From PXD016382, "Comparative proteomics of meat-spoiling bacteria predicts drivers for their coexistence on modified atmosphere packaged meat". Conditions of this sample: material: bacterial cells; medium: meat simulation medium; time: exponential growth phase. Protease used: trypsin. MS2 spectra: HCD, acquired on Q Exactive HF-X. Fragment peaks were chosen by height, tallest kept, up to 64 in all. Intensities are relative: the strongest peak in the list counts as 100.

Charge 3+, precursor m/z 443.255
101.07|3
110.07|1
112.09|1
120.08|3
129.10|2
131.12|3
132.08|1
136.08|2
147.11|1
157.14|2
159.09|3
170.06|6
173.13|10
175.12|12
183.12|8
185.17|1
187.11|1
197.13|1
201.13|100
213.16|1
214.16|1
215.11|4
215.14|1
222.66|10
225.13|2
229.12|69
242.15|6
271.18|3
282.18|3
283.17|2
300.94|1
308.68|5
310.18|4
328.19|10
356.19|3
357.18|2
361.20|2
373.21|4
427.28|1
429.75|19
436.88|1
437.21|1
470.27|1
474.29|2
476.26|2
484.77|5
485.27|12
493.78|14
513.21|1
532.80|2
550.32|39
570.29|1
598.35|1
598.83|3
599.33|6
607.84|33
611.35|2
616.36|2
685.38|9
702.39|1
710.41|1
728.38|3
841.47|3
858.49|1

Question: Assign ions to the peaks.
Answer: 175.12 [y1] | 222.66 [y3(2+)] | 616.36 [y5] | 308.68 [y5(2+)] | 373.21 [y6(2+)] | 858.49 [y7] | 429.75 [y7(2+)] | 493.78 [y8(2+)] | 550.32 [y9(2+)] | 607.84 [y10(2+)] | 229.12 [b2] | 470.27 [b4] | 427.28 [y3-NH3] | 598.35 [y5-H2O] | 599.33 [y5-NH3] | 728.38 [y6-NH3] | 841.47 [y7-NH3] | 484.77 [y8-H2O(2+)] | 485.27 [y8-NH3(2+)] | 598.83 [y10-H2O(2+)] | 201.13 [a2] | 214.16 [internal-LQ-CO] | 242.15 [internal-LQ] | 357.18 [internal-DLQ] | 101.07 [imm Q] | 112.09 [imm R-NH3]

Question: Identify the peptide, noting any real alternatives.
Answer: LDLQLEGDLRR 0.99